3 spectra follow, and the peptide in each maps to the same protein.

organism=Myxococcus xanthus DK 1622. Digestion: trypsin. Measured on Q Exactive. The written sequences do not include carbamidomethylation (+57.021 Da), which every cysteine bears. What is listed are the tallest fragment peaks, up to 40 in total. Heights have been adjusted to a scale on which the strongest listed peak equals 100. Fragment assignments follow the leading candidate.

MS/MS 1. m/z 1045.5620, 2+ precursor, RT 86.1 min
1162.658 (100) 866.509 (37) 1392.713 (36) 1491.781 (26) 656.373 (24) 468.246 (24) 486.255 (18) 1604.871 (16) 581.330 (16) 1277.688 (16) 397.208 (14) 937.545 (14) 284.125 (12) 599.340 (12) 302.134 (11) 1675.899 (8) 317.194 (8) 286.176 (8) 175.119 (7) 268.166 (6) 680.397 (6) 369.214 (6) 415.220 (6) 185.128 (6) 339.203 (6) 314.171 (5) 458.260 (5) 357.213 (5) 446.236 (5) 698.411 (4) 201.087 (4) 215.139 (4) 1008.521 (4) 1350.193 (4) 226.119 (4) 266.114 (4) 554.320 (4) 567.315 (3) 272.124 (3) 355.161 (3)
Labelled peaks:
- y1, 175.119
- int LA, 185.128
- b2, 201.087
- int TL, 215.139
- int PQ, 226.119
- int ATL-H2O, 268.166
- int EAA, 272.124
- b3-H2O, 284.125
- int ATL, 286.176
- b3, 302.134
- int LEA, 314.171
- y3, 317.194
- int ATLA, 357.213
- b4-H2O, 397.208
- b4, 415.220
- y4, 446.236
- a5, 458.260
- b5-H2O, 468.246
- b5, 486.255
- b6-H2O, 581.330
- b6, 599.340
- y6, 656.373
- b7-H2O, 680.397
- b7, 698.411
- y8, 866.509
- y9, 937.545
- y11, 1162.658
- y12, 1277.688
- y13, 1392.713
- y14, 1491.781
- y15, 1604.871
- y16, 1675.899
Match: EATLALVDDPQAPLPLEAAR
Confidence: 0.99
Other candidates: none in contention

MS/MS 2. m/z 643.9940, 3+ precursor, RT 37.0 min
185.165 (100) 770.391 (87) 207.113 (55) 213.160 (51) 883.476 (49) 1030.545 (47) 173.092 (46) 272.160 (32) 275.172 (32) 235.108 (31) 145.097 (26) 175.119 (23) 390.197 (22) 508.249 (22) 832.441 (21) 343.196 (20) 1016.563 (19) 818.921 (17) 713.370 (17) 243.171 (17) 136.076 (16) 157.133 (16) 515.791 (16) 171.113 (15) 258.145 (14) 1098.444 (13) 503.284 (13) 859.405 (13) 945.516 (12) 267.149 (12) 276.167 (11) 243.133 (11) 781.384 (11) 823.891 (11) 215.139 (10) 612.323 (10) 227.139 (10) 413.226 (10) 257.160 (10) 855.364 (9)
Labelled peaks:
- int TA-CO, 145.097
- int LG, 171.113
- int TA, 173.092
- y1, 175.119
- a2, 185.165
- b2, 213.160
- int LAS, 272.160
- y2, 276.167
- int LGTA, 343.196
- y3, 413.226
- y5, 612.323
- y6, 713.370
- y7, 770.391
- y15²⁺, 823.891
- y16²⁺, 859.405
- y8, 883.476
- y9, 1030.545
Match: VLASGEDDLFLGTAQHTR
Confidence: 0.99
Other candidates: none in contention

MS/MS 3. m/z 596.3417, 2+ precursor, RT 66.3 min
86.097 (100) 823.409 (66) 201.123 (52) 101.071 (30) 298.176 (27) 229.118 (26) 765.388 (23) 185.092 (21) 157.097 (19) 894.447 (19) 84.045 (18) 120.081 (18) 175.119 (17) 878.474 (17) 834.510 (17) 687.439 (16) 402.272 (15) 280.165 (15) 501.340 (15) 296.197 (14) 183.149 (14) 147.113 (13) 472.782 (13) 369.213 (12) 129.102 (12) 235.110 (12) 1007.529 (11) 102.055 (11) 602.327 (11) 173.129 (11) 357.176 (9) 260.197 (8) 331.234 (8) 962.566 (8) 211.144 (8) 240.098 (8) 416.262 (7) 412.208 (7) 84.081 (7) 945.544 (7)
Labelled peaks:
- Imm-Q-NH3, 84.045
- Imm-L/I, 86.097
- Imm-Q, 101.071
- a2, 173.129
- y1, 175.119
- b2, 201.123
- b3-H2O, 296.197
- y3, 416.262
- y5, 602.327
- y6, 765.388
- y7, 878.474
Match: LSILYADLQR
Confidence: 0.98
Other candidates: none in contention
Likely also present: VEQFSVVAALK, charge 2, m/z 595.84; its peaks: y1 147.113, b2 229.118, y2 260.197, y3 331.234, b3 357.176, y4 402.272, y5 501.340, y7 687.439, y8 834.510, y9 962.566

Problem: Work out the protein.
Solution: Tetratricopeptide repeat protein (MXAN_0945, Q1DDR7).

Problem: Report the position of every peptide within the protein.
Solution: EATLALVDDPQAPLPLEAAR (215-234), VLASGEDDLFLGTAQHTR (316-333), LSILYADLQR (402-411).

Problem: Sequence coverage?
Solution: 48 of 914 residues (5%).